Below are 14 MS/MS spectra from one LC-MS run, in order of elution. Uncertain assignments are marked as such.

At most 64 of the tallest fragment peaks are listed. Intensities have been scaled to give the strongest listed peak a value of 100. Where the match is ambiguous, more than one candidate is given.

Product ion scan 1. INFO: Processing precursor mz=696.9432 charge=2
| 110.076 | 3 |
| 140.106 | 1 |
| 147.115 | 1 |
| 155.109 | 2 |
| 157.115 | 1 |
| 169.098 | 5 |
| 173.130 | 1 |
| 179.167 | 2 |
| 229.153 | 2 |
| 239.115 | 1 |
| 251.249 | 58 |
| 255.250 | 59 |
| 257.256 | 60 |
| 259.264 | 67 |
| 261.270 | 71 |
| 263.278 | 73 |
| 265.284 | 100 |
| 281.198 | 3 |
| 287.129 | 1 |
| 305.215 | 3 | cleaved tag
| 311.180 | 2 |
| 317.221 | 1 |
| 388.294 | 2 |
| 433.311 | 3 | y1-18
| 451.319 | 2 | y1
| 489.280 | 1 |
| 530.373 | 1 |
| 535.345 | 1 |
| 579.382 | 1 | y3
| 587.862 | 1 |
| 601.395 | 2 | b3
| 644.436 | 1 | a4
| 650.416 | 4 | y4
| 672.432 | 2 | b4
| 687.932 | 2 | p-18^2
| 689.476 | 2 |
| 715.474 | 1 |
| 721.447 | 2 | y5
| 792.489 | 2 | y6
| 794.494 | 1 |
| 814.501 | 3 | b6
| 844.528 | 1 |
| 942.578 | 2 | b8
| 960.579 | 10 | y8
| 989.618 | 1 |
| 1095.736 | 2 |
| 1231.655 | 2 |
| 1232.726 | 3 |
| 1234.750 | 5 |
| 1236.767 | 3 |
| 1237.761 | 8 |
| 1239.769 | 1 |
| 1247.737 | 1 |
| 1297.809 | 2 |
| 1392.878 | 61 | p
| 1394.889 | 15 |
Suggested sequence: K[TMTpro]PAAAAGAK[TMTpro]
How sure: 85%
Other candidates: none of these [15%]
Mods: a TMTpro tag on K1 and a TMTpro tag on K9 | Measured neutral mass: 1391.872 Da

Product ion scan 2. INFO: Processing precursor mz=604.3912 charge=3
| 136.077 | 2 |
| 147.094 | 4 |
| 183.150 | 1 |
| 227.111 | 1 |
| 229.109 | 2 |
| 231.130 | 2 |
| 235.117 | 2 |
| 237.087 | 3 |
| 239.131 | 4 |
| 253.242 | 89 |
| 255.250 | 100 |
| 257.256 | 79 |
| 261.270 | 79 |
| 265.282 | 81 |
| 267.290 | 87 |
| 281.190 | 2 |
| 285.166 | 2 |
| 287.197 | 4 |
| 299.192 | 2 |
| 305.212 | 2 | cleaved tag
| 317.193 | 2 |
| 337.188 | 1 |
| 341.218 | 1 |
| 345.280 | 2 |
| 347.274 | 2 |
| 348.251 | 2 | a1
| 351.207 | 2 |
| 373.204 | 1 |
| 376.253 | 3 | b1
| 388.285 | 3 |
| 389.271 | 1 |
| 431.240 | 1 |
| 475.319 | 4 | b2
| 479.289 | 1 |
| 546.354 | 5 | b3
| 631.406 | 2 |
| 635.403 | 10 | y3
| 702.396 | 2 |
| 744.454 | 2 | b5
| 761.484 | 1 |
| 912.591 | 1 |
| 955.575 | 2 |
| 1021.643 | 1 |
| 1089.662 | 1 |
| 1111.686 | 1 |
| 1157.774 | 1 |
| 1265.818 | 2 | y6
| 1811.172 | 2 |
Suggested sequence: [TMTpro]-AVAPTK[TMTpro]PSK[TMTpro]
How sure: 65%
Other candidates: none of these [35%]
Measured neutral mass: 1810.152 Da

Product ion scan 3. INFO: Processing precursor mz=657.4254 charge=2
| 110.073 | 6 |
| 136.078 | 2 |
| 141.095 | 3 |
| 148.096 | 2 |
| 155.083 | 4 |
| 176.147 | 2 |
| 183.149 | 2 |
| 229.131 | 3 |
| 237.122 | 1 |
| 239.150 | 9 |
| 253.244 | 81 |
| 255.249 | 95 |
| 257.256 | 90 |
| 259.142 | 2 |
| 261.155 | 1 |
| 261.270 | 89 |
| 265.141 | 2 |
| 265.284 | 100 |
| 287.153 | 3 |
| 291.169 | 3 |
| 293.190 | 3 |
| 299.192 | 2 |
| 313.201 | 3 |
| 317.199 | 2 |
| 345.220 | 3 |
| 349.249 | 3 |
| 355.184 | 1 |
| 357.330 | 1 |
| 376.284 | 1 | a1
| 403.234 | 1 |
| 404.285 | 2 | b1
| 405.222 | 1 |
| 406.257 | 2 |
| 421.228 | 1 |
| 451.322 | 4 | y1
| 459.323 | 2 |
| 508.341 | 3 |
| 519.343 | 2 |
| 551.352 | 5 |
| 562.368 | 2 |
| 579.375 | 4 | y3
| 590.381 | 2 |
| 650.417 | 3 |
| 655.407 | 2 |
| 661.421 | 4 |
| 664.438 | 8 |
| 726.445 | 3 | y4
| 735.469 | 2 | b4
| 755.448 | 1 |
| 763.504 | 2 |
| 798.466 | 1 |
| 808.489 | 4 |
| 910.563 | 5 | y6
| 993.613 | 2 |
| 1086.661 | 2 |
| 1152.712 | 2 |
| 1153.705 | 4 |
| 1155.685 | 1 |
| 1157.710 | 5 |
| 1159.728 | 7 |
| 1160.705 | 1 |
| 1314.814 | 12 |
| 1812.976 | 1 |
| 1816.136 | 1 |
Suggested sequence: [TMTpro]-VLAFGAK[TMTpro]
How sure: 30%
Other candidates: none of these [70%]
Measured neutral mass: 1312.836 Da

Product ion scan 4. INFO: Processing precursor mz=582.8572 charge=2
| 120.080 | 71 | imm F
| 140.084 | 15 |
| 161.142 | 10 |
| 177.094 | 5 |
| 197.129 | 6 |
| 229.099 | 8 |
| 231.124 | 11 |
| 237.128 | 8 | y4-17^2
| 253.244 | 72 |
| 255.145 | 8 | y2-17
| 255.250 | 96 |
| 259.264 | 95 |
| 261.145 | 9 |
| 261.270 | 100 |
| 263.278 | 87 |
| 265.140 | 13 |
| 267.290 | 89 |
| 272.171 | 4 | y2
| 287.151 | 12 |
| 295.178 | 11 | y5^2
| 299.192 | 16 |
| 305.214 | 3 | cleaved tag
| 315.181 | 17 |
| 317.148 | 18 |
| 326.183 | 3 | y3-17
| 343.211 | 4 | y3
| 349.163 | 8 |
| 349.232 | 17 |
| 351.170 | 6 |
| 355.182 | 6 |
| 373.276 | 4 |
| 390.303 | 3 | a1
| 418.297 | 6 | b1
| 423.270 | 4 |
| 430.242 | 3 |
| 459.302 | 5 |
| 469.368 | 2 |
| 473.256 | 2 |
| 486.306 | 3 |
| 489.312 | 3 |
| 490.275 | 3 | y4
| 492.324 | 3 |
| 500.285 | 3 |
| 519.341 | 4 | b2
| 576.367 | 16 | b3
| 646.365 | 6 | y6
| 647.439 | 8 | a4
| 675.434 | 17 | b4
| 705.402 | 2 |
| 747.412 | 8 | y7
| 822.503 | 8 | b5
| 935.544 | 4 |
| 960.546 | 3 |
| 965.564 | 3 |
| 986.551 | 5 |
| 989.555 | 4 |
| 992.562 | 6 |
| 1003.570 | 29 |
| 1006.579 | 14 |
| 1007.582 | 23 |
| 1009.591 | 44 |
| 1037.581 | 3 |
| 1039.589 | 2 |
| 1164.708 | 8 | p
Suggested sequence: [TMTpro]-LTGVFAPR
How sure: 90%
Other candidates: nothing close
Mods: a TMTpro tag on the N-terminus | Measured neutral mass: 1163.700 Da

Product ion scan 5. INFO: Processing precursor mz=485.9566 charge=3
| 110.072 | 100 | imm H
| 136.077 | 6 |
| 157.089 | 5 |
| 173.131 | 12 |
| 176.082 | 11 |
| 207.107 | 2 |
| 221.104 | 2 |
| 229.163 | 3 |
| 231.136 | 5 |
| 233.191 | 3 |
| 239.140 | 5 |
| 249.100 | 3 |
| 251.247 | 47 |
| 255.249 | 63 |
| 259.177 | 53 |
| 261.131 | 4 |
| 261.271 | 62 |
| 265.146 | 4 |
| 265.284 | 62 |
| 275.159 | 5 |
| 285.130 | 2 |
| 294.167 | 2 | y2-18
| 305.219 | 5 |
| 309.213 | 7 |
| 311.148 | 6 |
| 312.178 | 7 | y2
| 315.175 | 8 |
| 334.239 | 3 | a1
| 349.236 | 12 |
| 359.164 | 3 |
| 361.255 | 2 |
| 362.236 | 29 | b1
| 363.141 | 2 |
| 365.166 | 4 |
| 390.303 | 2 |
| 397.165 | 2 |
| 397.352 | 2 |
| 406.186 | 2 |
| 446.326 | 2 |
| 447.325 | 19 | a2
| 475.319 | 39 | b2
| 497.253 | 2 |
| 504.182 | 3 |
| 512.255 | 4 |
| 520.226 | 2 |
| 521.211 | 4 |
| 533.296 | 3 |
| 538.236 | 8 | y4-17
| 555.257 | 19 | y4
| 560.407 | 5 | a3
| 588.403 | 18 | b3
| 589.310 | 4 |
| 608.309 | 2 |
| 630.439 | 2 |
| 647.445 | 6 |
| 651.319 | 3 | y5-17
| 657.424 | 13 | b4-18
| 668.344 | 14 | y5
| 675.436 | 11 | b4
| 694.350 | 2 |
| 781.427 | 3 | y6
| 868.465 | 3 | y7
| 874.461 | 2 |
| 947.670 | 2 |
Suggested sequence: [TMTpro]-GILSLINEHR
How sure: 99%
Other candidates: nothing close
Mods: a TMTpro tag on the N-terminus | Measured neutral mass: 1454.848 Da

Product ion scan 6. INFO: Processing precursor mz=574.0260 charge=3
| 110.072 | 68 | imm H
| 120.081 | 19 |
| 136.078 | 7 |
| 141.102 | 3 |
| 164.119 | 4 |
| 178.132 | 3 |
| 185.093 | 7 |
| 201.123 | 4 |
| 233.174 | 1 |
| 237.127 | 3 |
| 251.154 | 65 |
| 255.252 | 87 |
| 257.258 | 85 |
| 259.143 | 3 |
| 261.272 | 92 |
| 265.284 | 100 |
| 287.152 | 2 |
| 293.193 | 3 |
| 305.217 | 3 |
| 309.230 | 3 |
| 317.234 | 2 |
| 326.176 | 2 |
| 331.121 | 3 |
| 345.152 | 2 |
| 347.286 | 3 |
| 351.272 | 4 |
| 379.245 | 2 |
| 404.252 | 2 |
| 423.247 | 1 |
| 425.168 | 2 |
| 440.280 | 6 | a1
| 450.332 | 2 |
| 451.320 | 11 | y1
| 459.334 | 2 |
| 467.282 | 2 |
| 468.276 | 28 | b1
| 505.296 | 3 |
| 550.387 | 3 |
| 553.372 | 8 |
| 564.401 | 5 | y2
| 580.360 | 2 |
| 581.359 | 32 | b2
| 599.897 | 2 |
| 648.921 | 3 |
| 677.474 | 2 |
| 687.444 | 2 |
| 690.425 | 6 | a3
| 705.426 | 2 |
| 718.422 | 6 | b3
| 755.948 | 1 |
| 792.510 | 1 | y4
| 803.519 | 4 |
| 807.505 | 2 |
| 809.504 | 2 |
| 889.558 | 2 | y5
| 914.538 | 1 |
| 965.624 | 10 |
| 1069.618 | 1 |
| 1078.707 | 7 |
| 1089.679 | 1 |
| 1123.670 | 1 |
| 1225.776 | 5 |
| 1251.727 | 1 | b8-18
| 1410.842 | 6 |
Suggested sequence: [TMTpro]-YLHIPDIIK[TMTpro]
How sure: 85%
Other candidates: none of these [15%]
Mods: a TMTpro tag on the N-terminus and a TMTpro tag on K9 | Measured neutral mass: 1719.056 Da

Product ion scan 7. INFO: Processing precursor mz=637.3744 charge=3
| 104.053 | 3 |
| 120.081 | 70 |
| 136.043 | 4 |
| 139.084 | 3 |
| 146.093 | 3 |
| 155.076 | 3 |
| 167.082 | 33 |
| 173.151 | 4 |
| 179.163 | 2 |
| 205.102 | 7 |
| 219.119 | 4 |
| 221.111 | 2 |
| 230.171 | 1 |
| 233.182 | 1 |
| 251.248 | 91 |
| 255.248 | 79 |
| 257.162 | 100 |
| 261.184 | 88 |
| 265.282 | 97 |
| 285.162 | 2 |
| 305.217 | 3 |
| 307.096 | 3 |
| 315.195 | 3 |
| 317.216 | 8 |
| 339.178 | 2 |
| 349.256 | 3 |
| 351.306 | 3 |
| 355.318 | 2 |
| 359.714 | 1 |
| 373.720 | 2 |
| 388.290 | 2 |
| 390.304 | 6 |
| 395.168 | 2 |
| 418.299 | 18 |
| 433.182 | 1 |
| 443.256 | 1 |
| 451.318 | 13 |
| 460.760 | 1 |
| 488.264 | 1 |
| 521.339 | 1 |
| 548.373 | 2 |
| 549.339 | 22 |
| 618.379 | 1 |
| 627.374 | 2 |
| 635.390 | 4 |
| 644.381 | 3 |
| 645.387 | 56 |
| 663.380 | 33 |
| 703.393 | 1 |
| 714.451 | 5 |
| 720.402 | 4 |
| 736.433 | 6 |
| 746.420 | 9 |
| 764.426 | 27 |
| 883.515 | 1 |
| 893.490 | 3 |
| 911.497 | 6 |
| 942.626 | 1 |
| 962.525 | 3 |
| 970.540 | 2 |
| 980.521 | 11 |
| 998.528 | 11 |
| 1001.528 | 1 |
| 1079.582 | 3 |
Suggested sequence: not identified
Measured neutral mass: 1909.101 Da

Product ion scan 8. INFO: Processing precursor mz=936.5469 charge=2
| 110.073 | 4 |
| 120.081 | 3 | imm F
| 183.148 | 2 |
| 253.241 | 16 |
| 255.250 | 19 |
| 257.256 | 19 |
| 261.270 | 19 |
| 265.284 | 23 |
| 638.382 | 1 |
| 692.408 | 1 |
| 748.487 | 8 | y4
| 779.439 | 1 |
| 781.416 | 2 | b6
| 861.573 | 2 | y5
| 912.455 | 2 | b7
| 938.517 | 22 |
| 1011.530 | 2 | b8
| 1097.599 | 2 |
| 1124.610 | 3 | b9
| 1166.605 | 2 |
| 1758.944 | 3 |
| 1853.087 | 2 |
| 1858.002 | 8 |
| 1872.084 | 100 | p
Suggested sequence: [TMTpro]-SGGGAFMVLPLSK[TMTpro]
How sure: 90%
Other candidates: nothing close
Mods: a TMTpro tag on the N-terminus and a TMTpro tag on K13 | Measured neutral mass: 1871.079 Da

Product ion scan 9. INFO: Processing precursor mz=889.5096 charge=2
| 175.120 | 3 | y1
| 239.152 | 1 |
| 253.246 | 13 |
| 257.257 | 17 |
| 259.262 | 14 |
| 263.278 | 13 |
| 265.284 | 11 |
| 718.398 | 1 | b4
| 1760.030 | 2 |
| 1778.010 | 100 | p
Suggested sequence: [TMTpro]-ADLNLSASPFLLGR
How sure: 60%
Other candidates: none of these [40%]
Measured neutral mass: 1777.005 Da

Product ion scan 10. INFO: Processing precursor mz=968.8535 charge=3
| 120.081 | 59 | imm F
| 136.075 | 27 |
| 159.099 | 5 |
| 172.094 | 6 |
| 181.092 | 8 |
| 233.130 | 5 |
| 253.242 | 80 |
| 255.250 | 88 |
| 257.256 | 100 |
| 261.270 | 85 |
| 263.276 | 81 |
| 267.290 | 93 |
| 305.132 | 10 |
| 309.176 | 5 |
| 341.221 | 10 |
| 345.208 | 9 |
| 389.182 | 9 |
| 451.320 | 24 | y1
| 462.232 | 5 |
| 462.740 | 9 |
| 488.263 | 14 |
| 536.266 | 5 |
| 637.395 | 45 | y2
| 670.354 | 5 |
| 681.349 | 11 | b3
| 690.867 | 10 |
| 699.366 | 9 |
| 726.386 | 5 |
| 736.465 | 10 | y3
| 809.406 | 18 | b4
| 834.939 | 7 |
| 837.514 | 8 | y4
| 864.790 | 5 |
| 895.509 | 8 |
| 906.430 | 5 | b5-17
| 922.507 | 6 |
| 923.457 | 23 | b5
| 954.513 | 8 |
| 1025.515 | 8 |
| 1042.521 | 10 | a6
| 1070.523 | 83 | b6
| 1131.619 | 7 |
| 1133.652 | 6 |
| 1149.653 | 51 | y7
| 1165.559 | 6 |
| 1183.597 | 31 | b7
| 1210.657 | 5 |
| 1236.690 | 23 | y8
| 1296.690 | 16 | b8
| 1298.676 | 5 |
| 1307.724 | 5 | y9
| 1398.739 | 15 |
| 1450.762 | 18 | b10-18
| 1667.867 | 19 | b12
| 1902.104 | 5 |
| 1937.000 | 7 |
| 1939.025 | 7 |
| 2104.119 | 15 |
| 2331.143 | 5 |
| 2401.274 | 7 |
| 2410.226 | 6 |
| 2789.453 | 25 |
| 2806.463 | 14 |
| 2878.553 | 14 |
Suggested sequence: [TMTpro]-DFNQNFILTAQASPTNTVWK[TMTpro] via the M+1 peak
How sure: 98%
Other candidates: nothing close
Mods: a TMTpro tag on the N-terminus and a TMTpro tag on K20 | Measured neutral mass: 2903.539 Da (M+1 peak)

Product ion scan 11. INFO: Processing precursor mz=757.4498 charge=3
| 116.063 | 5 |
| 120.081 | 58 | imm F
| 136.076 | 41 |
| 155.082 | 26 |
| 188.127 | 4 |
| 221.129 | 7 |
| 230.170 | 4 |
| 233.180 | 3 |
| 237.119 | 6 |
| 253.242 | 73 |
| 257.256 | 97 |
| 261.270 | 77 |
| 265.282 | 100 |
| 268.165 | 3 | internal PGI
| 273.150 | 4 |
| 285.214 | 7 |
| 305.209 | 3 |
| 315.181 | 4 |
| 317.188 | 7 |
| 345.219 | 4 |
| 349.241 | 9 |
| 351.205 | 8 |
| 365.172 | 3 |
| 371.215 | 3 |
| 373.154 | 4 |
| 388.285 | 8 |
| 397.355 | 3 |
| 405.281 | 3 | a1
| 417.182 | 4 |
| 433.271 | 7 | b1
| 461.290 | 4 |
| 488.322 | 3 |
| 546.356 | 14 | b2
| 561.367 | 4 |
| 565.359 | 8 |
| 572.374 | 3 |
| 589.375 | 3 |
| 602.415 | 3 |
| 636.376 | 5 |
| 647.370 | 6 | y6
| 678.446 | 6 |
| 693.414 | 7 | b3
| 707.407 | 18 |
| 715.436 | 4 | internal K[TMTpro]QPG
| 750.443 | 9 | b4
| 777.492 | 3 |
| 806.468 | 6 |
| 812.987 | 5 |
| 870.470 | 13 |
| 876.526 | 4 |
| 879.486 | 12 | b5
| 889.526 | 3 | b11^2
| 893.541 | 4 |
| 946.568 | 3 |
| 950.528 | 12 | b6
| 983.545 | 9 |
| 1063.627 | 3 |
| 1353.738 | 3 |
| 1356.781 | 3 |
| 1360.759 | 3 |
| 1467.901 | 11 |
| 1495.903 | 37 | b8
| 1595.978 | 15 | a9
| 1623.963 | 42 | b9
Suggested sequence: [TMTpro]-QIFGEAIK[TMTpro]QPGITFI
How sure: 99%
Other candidates: nothing close
Mods: a TMTpro tag on the N-terminus and a TMTpro tag on K8 | Measured neutral mass: 2269.328 Da

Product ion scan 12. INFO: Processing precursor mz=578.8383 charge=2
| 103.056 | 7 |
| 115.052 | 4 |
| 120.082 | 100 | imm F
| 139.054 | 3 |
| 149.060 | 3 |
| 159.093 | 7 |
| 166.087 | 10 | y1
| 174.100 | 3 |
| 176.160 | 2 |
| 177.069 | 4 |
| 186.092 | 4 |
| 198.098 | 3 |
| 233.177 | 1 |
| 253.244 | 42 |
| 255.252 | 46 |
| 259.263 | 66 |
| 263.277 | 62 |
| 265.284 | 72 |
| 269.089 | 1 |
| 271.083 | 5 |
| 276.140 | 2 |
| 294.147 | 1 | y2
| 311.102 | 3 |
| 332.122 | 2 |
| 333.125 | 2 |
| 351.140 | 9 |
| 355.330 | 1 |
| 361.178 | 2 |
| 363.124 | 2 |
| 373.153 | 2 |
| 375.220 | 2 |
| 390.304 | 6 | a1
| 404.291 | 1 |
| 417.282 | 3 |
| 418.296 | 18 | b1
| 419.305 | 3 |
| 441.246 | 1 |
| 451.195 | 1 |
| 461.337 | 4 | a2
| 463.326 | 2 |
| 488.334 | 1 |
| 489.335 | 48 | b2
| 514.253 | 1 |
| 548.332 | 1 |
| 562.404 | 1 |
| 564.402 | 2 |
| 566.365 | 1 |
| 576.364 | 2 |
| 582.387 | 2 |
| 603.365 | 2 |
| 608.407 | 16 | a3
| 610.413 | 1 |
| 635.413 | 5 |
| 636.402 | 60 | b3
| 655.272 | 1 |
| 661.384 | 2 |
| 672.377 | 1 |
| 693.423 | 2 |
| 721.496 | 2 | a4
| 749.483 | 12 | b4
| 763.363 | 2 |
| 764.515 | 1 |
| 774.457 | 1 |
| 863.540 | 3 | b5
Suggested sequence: [TMTpro]-LAFLNQF
How sure: 95%
Other candidates: nothing close
Mods: a TMTpro tag on the N-terminus | Measured neutral mass: 1155.662 Da

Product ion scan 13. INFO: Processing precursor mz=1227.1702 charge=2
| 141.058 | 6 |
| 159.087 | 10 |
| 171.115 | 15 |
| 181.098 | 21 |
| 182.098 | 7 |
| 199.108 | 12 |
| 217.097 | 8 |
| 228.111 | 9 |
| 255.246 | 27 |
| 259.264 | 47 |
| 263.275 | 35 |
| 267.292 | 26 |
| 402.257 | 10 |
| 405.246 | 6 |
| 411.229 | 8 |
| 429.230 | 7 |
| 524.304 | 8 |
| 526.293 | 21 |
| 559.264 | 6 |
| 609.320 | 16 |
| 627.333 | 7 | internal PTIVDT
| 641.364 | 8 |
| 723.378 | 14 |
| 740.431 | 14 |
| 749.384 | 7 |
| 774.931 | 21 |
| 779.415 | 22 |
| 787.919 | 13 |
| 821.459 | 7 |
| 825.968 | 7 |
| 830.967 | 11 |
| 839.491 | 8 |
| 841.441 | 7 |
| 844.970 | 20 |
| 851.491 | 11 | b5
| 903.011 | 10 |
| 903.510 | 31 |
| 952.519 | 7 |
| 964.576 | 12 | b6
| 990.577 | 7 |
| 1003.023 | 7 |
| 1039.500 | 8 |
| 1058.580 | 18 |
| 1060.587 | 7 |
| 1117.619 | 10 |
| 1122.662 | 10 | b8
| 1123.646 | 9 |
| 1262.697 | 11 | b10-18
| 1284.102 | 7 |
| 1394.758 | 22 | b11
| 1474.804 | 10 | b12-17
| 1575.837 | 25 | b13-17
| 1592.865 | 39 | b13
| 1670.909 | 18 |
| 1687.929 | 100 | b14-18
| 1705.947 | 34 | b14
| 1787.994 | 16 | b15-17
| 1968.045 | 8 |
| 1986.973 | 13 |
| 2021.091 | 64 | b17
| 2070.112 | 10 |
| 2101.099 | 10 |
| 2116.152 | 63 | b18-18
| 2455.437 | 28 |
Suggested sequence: [TMTpro]-GLQFTLGTSANPTIVDTIVMA
How sure: 55%
Other candidates: none of these [45%]
Measured neutral mass: 2452.326 Da

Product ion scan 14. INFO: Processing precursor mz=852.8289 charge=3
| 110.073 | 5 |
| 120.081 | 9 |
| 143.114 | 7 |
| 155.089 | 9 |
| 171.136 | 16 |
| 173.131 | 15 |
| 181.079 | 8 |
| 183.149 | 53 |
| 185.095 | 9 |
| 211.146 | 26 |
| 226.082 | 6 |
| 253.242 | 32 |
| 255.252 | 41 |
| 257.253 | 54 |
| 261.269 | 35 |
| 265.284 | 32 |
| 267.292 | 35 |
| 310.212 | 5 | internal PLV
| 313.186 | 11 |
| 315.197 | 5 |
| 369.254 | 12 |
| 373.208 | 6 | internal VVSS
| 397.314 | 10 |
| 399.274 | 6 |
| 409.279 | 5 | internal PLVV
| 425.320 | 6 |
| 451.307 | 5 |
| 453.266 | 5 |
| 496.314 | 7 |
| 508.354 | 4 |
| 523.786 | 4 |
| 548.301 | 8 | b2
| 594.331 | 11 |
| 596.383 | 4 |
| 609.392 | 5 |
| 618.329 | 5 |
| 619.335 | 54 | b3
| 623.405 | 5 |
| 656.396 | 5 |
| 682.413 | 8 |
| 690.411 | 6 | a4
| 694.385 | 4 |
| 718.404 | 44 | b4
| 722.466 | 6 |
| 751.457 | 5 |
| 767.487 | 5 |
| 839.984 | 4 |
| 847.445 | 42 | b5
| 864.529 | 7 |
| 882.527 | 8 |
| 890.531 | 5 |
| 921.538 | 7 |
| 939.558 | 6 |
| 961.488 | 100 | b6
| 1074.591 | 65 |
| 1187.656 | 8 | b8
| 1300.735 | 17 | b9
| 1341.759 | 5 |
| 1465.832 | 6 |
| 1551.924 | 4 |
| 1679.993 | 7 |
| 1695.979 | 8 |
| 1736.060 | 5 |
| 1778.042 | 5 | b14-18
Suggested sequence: [TMTpro]-DQAVENILLSPLVVVSSLGLVS
How sure: 90%
Other candidates: nothing close
Mods: a TMTpro tag on the N-terminus | Measured neutral mass: 2555.465 Da

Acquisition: The origin of the sample is Cricetulus griseus. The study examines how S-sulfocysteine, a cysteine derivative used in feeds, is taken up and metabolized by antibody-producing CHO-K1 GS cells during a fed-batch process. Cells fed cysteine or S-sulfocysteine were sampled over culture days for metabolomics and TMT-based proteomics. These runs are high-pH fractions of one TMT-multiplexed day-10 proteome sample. Experimental condition: run type: fraction series; strain: CHO-K1 GS; material: cells; extract: tryptic peptides, high pH reversed-phase fraction; fraction: fraction 4. The protease used was trypsin. Instrument | timsTOF Pro.